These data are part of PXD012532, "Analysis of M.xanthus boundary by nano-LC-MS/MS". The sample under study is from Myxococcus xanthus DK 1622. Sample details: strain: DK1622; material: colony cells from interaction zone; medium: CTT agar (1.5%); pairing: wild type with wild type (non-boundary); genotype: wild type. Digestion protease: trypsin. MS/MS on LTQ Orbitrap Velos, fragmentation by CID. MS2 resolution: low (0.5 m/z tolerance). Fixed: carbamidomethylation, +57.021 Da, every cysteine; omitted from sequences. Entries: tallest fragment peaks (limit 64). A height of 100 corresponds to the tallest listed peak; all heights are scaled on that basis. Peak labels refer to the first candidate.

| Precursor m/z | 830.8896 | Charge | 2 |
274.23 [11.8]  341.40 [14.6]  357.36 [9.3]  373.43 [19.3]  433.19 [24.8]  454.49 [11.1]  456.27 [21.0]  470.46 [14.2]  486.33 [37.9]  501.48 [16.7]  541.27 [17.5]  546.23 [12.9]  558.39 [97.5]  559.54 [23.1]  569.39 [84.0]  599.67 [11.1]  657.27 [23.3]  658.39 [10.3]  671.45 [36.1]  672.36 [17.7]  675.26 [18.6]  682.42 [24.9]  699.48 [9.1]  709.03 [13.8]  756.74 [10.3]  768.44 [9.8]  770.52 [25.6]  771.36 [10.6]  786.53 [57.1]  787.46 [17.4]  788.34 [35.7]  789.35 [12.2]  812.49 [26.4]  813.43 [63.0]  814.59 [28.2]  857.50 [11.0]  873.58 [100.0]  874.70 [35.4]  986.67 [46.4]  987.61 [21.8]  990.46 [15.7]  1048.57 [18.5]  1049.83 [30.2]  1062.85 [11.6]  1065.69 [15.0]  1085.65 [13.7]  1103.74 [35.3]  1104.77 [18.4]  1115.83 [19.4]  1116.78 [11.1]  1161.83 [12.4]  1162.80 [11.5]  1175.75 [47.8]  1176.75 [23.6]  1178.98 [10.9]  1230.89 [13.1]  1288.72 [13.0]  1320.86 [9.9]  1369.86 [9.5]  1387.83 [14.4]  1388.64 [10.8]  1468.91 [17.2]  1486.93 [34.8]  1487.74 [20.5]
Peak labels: 873.58 -> y8; 558.39 -> y5; 786.53 -> y7; 986.67 -> y9; 671.45 -> y6; 788.34 -> b6; 874.70 -> y8 isotope; 1103.74 -> b9; 1486.93 -> b13; 657.27 -> b5-H2O; 559.54 -> y5 isotope; 987.61 -> y9 isotope; 1487.74 -> b13 isotope; 1115.83 -> y10; 373.43 -> y3; 675.26 -> b5; 1104.77 -> b9 isotope; 672.36 -> y6 isotope; 787.46 -> y7 isotope; 501.48 -> y4; 990.46 -> b8; 1387.83 -> b12; 709.03 -> y12 2+; 1288.72 -> b11; 546.23 -> b4; 789.35 -> b6 isotope; 274.23 -> y2; 1116.78 -> y10 isotope; 857.50 -> b7-H2O; 1388.64 -> b12 isotope; 658.39 -> b5-H2O isotope
Proposed peptide: EDWDELSDLGQVVR - 0.99
Modifications: none
Molecular formula: C71H109N19O27
Monoisotopic mass: 1659.7740 Da
Error: -5.6 ppm
Intensity explained: 54%
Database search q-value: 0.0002
Neutral mass: 1659.765 Da
Order not shown by the fragments: E1-D2, W3-D4